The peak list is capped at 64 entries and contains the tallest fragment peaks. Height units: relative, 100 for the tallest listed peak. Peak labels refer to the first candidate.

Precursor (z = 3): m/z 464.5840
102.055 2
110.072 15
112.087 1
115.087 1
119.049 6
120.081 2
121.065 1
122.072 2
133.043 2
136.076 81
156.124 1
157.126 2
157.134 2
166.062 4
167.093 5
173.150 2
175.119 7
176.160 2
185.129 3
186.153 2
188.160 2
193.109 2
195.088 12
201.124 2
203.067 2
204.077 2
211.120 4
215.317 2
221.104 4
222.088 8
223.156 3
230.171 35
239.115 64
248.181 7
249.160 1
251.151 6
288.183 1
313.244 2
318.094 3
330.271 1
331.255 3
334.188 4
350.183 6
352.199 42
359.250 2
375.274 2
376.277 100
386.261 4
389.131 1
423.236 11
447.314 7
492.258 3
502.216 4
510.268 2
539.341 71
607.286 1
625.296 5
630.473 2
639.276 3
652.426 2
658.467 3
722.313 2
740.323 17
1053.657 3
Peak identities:
y1 +K[TMT6plex] 376.28
y2 +Y 539.34
y3 +L 652.43
b2 +TH 239.12
b3 +L 352.20
b4 +A 423.24
b5 +S 510.27
b6 +D 625.30
b7 +D 740.32
y1-NH3 359.25
b2-H2O 221.10
b3-H2O 334.19
b5-H2O 492.26
b6-H2O 607.29
b7-H2O 722.31
a2 211.12
internal LA-CO 157.13
internal LA 185.13
internal SD 203.07
internal HL-CO 223.16
internal HL 251.15
internal SDD 318.09
internal ASDD 389.13
H immonium 110.07
Y immonium 136.08
tag ion 230.17
Proposed peptide: THLASDDLYK[TMT6plex] - high, 99%
PTMs: a TMT 6/10/11-plex tag on K10 | Chemical formula: C59[13C]4H99N14[15N]O20 | Precursor mass error: +0.5 ppm | Explained intensity: 80% | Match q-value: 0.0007 | Source protein: Ribosome production factor 2 homolog (RPF2, Q9H7B2) | Neutral mass: 1390.730 Da

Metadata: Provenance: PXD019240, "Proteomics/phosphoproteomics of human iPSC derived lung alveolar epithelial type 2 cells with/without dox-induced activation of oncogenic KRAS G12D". The sample under study is from Homo sapiens. Conditions of this sample: strain: iPSC line with NKX2-1 GFP and SFTPC tdTomato reporters; material: iPSC-derived alveolar epithelial type 2 cells; genotype: doxycycline-inducible KRAS G12D in AAVS1; extract: whole proteome; tmt mix: doxycycline vs vehicle. The protease here was trypsin. The measurements were made on Q Exactive HF-X. Processing: isotope clusters collapsed and converted to charge 1; other peaks left as measured.